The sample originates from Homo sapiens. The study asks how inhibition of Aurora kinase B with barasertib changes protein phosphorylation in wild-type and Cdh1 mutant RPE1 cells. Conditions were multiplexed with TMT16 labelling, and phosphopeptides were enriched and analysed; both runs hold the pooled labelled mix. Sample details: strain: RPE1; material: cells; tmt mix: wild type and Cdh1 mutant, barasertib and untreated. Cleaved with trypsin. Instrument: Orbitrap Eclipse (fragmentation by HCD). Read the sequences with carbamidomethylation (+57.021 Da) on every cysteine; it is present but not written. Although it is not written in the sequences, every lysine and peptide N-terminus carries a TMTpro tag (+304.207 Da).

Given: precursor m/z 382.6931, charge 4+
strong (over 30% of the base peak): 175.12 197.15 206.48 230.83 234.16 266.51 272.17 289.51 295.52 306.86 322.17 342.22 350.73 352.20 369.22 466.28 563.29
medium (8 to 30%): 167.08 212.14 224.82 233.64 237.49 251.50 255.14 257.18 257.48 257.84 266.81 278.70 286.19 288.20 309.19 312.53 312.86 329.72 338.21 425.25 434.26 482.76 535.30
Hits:
* RRT(ph)PS(ph)PPPR: very strong
PTMs: phosphorylation on T3 and phosphorylation on S5
Monoisotopic mass: 1526.7445 Da
Share of listed intensity explained: 41%
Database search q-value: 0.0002
Order taken from the database: R1-R2, P4-S5
Ions assigned: 175.12 is y1; 206.48 is b2 3+; 233.64 is y4 2+; 255.14 is y2-NH3; 266.81 is b3 3+; 272.17 is y2; 350.73 is b3-H3PO4 2+; 352.20 is y3-NH3; 369.22 is y3; 466.28 is y4; 482.76 is b5-H3PO4 2+; 535.30 is y5-H3PO4